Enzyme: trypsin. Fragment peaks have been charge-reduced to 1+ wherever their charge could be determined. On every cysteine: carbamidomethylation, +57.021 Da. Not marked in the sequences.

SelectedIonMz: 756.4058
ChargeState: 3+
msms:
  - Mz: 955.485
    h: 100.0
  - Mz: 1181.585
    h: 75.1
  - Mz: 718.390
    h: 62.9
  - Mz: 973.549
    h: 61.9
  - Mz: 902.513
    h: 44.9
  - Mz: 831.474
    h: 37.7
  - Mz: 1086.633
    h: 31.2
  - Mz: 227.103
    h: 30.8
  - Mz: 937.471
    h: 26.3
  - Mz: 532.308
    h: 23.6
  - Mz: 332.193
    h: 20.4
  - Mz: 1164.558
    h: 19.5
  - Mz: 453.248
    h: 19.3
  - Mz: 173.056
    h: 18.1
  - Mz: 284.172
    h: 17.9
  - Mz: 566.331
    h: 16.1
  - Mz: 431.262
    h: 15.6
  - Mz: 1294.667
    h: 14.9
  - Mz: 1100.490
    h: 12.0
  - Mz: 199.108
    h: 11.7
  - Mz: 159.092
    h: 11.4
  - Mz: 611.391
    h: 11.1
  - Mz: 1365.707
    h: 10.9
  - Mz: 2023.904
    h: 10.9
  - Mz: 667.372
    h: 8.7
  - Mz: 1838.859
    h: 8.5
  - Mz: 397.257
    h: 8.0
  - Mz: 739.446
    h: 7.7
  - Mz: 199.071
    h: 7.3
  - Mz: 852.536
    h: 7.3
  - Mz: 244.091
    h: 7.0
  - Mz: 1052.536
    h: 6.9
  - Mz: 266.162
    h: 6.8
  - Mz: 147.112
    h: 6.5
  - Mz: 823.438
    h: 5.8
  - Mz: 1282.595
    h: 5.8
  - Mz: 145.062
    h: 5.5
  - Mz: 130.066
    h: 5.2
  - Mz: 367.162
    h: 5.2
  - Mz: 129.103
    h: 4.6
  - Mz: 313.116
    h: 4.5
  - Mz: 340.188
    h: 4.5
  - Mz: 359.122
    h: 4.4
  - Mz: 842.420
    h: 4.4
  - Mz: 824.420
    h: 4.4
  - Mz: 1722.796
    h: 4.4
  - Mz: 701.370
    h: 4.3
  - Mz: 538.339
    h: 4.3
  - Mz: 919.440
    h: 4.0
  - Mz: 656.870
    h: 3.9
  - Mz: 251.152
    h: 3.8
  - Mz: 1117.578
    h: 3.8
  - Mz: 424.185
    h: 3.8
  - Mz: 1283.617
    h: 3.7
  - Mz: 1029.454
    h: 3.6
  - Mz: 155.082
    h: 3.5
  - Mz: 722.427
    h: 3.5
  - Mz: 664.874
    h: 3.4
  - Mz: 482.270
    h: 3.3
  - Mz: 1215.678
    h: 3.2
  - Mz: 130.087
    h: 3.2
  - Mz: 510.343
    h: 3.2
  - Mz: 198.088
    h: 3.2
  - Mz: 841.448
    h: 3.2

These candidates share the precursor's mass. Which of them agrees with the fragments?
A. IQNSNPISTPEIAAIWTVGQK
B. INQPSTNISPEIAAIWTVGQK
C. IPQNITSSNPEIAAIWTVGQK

Result: C, IPQNITSSNPEIAAIWTVGQK. Looking at matched b and y ions, we get 16 for A, 17 for B and 20 for C.

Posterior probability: 98%
Assigned peaks: [(129.103, "y1-18"), (130.087, "y1-17"), (147.112, "y1"), (159.092, "immonium W"), (199.108, "int(PE-28)"), (227.103, "int(PE)"), (332.193, "y3"), (340.188, "int(PEI)"), (431.262, "y4"), (453.248, "b4"), (532.308, "y5"), (538.339, "a5"), (566.331, "b5"), (656.870, "y12(2+)"), (667.372, "b6"), (701.370, "y6-17"), (718.390, "y6"), (823.438, "b8-18"), (824.420, "b8-17"), (831.474, "y7"), (841.448, "b8"), (902.513, "y8"), (937.471, "b9-18"), (955.485, "b9"), (973.549, "y9"), (1052.536, "b10"), (1086.633, "y10"), (1164.558, "b11-17"), (1181.585, "b11"), (1215.678, "y11"), (1294.667, "b12"), (1365.707, "b13")]